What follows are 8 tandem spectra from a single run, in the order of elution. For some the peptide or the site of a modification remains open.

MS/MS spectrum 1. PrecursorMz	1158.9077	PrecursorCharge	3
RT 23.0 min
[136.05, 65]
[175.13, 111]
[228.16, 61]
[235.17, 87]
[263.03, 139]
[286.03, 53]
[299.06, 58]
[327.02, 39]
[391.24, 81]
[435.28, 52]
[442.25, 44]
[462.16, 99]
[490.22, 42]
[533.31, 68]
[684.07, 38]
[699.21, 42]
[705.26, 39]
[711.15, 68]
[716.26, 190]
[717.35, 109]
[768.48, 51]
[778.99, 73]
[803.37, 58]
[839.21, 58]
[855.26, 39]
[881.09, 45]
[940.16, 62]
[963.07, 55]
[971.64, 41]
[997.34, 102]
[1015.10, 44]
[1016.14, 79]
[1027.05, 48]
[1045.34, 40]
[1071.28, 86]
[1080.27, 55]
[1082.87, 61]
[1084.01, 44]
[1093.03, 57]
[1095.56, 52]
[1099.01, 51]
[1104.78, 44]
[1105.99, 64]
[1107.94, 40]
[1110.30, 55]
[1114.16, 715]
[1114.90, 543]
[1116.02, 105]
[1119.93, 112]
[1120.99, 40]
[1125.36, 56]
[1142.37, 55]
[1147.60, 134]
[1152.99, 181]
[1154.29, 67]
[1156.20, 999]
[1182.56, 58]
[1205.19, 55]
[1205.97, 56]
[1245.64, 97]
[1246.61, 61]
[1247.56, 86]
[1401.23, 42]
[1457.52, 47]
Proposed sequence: VYVGAANQC(+57.02)TVPNASLSNAHVDC(+57.02)SNKPAIIFR via the M+1 peak
Posterior probability: 85%
PTMs: carbamidomethylation on C9 and carbamidomethylation on C23
Molecular formula: C149H237N45O47S2
Monoisotopic mass: 3472.6980 Da
Bonds covered: 9 of 31
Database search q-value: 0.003
Ions assigned:
- 175.13: y1+
- 435.28: y3+
- 716.26: y6+
- 778.99: y13++
- 1015.10: y18++
- 1156.20: y21++
- 1071.28: y30+++
- 263.03: b2+
- 490.22: b5+
- 803.37: b8+
- 235.17: a2+
- 391.24: a4+
- 462.16: a5+
- 1247.56: y23-NH3++ or y23-H2O++
- 136.05: imm Y
- 717.35: y6+ M+1

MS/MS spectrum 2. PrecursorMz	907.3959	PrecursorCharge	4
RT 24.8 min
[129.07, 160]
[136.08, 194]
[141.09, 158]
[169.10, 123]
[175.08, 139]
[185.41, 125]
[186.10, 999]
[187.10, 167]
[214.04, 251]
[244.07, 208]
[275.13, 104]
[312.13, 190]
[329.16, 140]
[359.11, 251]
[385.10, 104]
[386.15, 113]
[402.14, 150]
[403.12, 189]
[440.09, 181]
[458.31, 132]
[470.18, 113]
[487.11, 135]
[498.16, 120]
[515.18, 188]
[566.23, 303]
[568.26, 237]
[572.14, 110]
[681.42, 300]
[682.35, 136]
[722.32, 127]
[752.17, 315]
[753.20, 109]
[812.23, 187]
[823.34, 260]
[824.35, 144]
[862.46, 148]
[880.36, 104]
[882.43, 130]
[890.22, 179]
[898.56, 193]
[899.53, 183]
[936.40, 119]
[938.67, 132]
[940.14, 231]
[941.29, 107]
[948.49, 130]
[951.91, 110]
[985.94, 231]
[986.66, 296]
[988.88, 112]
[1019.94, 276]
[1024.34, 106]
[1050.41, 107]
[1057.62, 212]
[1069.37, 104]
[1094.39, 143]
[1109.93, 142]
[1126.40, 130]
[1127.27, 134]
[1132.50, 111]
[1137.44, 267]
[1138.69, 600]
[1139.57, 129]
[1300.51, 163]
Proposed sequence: NVDQDVLEEGN(+0.98)GHGDAVIDGDDYEEQMLQQHR
Posterior probability: 90%
Could also be: NVDQDVLEEGNGHGDAVIDGDDYEEQMLQQHR via the M+1 peak [5%]
PTMs: deamidation on N11
Molecular formula: C148H224N44O61S
Monoisotopic mass: 3625.5499 Da
Mass error: +1.3 ppm
Bonds covered: 16 of 31
Ions assigned, taking the likeliest candidate:
- 175.08: y1+
- 312.13: y2+
- 440.09: y3+
- 568.26: y4+
- 681.42: y5+
- 812.23: y6+
- 1069.37: y8+
- 882.43: y14++
- 988.88: y16++
- 1109.93: y19++
- 862.46: y23+++
- 948.49: y25+++
- 1057.62: y28+++
- 1138.69: y30+++
- 214.04: b2+
- 329.16: b3+
- 572.14: b5+
- 186.10: a2+
- 1024.34: b9-H2O+ or y17++
- 136.08: imm Y
- 682.35: y5+ M+1

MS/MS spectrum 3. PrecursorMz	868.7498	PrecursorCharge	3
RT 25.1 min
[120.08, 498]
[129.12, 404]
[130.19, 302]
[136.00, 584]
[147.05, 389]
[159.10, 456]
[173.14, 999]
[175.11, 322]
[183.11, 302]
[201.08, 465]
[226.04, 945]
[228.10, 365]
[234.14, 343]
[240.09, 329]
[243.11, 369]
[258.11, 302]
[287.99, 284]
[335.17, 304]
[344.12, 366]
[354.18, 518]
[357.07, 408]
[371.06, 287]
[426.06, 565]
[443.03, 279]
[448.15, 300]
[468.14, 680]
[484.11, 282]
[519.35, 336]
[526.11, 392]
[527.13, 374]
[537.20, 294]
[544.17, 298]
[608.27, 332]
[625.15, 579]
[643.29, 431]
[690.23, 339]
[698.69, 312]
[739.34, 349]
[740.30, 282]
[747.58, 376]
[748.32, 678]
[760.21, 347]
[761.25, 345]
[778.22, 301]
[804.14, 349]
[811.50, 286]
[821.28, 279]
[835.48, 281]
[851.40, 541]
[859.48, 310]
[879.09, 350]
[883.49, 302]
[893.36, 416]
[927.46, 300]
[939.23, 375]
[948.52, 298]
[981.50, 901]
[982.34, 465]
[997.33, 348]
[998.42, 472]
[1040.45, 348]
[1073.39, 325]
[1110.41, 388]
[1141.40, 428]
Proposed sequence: TVN(+0.98)GGNVPQQNPQQTFDMQALTSK
Posterior probability: 80%
Could also be: TVNGGN(+0.98)VPQQNPQQTFDMQALTSK [15%]
The peaks do not settle the modification site.
Ions assigned, taking the likeliest candidate:
- 147.05: y1+
- 234.14: y2+
- 335.17: y3+
- 448.15: y4+
- 519.35: y5+
- 778.22: y7+
- 893.36: y8+
- 1040.45: y9+
- 1141.40: y10+
- 748.32: y13++
- 981.50: y17++
- 201.08: b2+
- 544.17: b6+
- 643.29: b7+
- 1110.41: b11+
- 173.14: a2+
- 287.99: a3+
- 120.08: imm F

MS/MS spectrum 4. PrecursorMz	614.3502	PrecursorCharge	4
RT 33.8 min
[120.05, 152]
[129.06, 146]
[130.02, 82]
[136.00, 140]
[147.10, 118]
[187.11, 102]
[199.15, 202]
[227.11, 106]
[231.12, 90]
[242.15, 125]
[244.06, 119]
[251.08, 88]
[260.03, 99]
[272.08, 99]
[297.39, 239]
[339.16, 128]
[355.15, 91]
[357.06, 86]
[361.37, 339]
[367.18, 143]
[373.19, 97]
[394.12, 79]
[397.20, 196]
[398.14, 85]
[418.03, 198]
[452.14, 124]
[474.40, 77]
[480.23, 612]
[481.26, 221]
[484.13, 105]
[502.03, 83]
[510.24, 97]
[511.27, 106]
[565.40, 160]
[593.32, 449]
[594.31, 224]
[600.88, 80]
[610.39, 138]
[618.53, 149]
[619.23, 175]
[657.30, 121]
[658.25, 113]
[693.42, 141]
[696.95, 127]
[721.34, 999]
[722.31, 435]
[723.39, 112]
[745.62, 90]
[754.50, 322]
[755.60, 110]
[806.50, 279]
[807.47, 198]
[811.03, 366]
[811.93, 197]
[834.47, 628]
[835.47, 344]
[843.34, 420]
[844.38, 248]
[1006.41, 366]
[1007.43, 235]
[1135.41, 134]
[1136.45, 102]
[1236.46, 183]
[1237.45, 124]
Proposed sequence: RPLILQLIN(+0.98)GVTEYGEFLHIK
Posterior probability: 90%
PTMs: deamidation on N9
Molecular formula: C115H184N28O31
Monoisotopic mass: 2453.3682 Da
Mass error: +1.4 ppm
Bonds covered: 16 of 20
Ions assigned:
- 147.10: y1+
- 260.03: y2+
- 397.20: y3+
- 199.15: y3++
- 510.24: y4+
- 657.30: y5+
- 394.12: y6++
- 843.34: y7+
- 1006.41: y8+
- 1135.41: y9+
- 1236.46: y10+
- 619.23: y10++
- 754.50: y13++
- 811.03: y14++
- 367.18: b3+
- 480.23: b4+
- 593.32: b5+
- 297.39: b5++
- 721.34: b6+
- 361.37: b6++
- 834.47: b7+
- 474.40: b8++
- 600.88: b11-H2O++
- 129.06: a1+
- 339.16: a3+
- 693.42: a6+
- 696.95: y12++ or y18+++
- 806.50: b14++ or a7+
- 120.05: imm F
- 136.00: imm Y
- 481.26: b4+ M+1
- 594.31: b5+ M+1
- 722.31: b6+ M+1
- 835.47: b7+ M+1
- 844.38: y7+ M+1
- 1007.43: y8+ M+1
- 1136.45: y9+ M+1
- 1237.45: y10+ M+1

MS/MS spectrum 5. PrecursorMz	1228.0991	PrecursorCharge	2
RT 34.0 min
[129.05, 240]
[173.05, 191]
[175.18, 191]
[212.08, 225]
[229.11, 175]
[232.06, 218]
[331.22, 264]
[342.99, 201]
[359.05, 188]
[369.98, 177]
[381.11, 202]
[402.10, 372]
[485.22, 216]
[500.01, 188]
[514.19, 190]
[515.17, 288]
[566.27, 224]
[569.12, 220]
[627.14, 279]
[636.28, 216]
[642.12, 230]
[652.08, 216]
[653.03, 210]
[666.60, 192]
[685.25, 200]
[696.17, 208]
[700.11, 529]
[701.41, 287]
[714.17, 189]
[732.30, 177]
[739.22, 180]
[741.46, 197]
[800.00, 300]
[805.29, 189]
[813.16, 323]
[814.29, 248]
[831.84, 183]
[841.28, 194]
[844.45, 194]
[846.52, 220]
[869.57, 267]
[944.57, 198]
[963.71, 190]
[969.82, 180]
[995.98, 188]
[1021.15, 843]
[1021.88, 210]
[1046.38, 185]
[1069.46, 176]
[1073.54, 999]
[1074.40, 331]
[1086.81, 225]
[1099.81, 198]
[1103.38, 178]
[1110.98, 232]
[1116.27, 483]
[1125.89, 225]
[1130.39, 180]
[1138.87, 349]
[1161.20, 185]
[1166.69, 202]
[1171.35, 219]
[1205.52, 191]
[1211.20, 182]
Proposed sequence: IGEDPN(+0.98)GEPNNLMPYIAQVAVGR
Posterior probability: 60%
Could also be: IGEDPNGEPNN(+0.98)LMPYIAQVAVGR [10%]
The peaks do not settle the modification site.
Ions assigned, taking the likeliest candidate:
- 175.18: y1+
- 232.06: y2+
- 331.22: y3+
- 402.10: y4+
- 700.11: y7+
- 1073.54: y10+
- 1021.15: y19++
- 627.14: b6+
- 813.16: b8+
- 1074.40: y10+ M+1

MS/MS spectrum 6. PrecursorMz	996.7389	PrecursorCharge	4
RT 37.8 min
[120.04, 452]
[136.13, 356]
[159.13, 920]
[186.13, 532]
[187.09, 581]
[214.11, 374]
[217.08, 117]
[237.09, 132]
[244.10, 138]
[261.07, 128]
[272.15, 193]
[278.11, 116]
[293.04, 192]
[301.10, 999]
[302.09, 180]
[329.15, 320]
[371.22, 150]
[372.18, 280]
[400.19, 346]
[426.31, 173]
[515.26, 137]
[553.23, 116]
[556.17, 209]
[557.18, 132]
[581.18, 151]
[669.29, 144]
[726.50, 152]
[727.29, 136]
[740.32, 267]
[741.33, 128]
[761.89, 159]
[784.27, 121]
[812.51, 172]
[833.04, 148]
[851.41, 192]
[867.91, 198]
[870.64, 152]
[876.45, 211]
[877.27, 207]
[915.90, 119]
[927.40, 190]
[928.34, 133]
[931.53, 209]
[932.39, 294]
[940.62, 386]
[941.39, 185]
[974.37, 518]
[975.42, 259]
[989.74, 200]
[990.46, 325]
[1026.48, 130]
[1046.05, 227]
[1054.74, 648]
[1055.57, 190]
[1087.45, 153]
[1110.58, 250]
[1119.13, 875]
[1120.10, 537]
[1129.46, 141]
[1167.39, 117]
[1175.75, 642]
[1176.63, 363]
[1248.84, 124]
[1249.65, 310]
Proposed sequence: SVNVDTSNYTYELFLEEVQQTAHVQLPHAIFMMK via the M+1 peak
Posterior probability: 85%
PTMs: none
Molecular formula: C179H272N44O55S2
Monoisotopic mass: 3981.9281 Da
Bonds covered: 19 of 33
Ions assigned:
- 278.11: y2+
- 556.17: y4+
- 669.29: y5+
- 740.32: y6+
- 974.37: y8+
- 1087.45: y9+
- 726.50: y12++
- 761.89: y13++
- 812.51: y14++
- 876.45: y15++
- 940.62: y16++
- 990.46: y17++
- 1054.74: y18++
- 1119.13: y19++
- 1175.75: y20++
- 784.27: y20+++
- 187.09: b2+
- 301.10: b3+
- 400.19: b4+
- 515.26: b5+
- 261.07: y2-NH3+
- 159.13: a2+
- 372.18: a4+
- 120.04: imm F
- 136.13: imm Y
- 741.33: y6+ M+1
- 975.42: y8+ M+1

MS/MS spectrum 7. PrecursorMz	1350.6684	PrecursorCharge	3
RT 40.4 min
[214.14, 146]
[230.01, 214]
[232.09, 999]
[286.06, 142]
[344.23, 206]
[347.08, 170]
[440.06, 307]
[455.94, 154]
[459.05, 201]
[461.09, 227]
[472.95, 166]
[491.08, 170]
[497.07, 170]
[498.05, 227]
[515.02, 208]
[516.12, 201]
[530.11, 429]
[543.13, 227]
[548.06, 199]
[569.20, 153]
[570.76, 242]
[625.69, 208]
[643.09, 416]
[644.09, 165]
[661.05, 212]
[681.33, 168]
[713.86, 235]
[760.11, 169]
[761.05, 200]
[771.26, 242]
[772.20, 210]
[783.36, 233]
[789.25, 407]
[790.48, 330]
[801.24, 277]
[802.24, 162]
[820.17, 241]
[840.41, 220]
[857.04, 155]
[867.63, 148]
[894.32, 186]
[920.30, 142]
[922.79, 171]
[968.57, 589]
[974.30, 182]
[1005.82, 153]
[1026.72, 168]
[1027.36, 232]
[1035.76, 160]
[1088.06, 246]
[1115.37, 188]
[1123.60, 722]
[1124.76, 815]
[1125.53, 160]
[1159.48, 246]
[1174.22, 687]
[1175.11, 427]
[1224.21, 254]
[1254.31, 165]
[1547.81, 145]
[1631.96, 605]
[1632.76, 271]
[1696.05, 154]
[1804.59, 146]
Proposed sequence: GC(+57.02)GSADLQPC(+57.02)LGQFLVTPVDVTSRPSSC(+57.02)LINFLLN(+0.98)GR
Posterior probability: 35%
Ions assigned:
- 232.09: y2+
- 347.08: y3+
- 1123.60: y20++
- 1174.22: y21++
- 783.36: y21+++
- 1088.06: y29+++
- 548.06: b6+
- 661.05: b7+
- 789.25: b8+
- 1159.48: b11+
- 214.14: y2-H2O+
- 1124.76: y30-H2O+++
- 530.11: b6-H2O+
- 643.09: b7-H2O+
- 771.26: b8-H2O+
- 644.09: b7-H2O+ M+1

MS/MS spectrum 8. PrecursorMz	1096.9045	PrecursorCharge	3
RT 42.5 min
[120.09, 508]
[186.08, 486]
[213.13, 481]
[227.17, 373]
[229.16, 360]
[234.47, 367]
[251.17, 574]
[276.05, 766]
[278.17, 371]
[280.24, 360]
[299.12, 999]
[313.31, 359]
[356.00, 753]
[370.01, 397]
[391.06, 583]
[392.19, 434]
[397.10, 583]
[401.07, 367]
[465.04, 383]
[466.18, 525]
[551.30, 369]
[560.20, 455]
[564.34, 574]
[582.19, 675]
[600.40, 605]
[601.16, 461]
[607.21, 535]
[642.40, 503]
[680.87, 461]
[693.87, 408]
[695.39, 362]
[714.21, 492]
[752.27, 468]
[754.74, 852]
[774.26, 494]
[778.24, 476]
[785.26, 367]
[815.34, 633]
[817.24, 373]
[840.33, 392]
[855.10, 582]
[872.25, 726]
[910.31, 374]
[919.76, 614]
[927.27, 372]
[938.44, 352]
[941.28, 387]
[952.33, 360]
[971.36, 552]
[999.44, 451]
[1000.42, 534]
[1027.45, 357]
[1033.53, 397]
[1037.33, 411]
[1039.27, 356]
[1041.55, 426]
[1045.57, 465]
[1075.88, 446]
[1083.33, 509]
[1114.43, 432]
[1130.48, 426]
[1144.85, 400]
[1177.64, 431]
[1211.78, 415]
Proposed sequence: LANALVLNGYNNVSTGDMNNLLHMLTLLMK via the M+1 peak
Posterior probability: 65%
Ions assigned:
- 278.17: y2+
- 391.06: y3+
- 872.25: y15++
- 1130.48: y20++
- 1211.78: y21++
- 299.12: b3+
- 370.01: b4+
- 582.19: b6+
- 695.39: b7+

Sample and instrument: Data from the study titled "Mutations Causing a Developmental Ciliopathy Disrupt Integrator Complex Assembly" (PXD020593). Species in the dataset: Drosophila melanogaster and Homo sapiens. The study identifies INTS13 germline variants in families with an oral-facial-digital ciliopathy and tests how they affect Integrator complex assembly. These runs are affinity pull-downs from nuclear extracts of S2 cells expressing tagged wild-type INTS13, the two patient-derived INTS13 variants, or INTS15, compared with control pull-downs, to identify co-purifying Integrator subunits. Nuclear extracts, anti-FLAG agarose immunoprecipitation, S-Trap digestion with trypsin; nanoLC-MS/MS on C18 PepMap column, Orbitrap Fusion, positive mode top-speed DDA with ion-trap CID MS/MS, label free. Conditions of this sample: strain: S2. Proteolytic enzyme: trypsin. Instrument | Orbitrap Fusion. The fragment scans are low resolution (about ±0.5 m/z).